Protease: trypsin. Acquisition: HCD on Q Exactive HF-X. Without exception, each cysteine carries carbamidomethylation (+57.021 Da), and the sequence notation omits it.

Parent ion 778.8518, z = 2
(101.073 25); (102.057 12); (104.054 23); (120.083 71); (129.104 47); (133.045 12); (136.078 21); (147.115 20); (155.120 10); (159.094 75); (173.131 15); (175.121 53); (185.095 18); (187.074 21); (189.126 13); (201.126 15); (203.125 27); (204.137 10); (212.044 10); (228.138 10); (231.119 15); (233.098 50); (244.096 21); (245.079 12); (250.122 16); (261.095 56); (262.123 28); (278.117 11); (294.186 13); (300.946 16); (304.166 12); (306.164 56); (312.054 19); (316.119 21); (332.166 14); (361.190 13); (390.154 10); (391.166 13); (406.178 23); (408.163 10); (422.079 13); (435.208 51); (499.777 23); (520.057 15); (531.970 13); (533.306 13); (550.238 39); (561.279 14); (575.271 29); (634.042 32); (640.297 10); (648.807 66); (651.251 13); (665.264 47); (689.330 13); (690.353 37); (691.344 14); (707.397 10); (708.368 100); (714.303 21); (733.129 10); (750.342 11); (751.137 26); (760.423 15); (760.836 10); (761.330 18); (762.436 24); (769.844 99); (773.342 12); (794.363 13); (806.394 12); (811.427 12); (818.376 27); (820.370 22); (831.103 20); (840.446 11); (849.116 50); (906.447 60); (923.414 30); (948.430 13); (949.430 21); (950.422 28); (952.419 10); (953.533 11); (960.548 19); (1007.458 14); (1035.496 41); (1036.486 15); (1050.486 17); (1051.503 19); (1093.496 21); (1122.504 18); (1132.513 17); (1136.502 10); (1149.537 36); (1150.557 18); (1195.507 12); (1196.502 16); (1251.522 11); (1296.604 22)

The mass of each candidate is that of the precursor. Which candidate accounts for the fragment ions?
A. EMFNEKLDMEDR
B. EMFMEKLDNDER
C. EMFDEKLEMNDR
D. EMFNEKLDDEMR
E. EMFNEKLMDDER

D, that is, EMFNEKLDDEMR.

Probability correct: 0.99
Assignments:
* 175.121 = y1
* 306.164 = y2
* 435.208 = y3
* 550.238 = y4
* 665.264 = y5
* 906.447 = y7
* 1035.496 = y8
* 1149.537 = y9
* 575.271 = y9(2+)
* 1296.604 = y10
* 648.807 = y10(2+)
* 261.095 = b2
* 408.163 = b3
* 651.251 = b5
* 1007.458 = b8
* 1122.504 = b9
* 1132.513 = y9-NH3
* 640.297 = y10-NH3(2+)
* 390.154 = b3-H2O
* 761.330 = b6-H2O
* 102.057 = a1
* 233.098 = a2
* 769.844 = parent-H2O(2+)
* 391.166 = internal FNE
* 104.054 = immonium M
* 120.083 = immonium F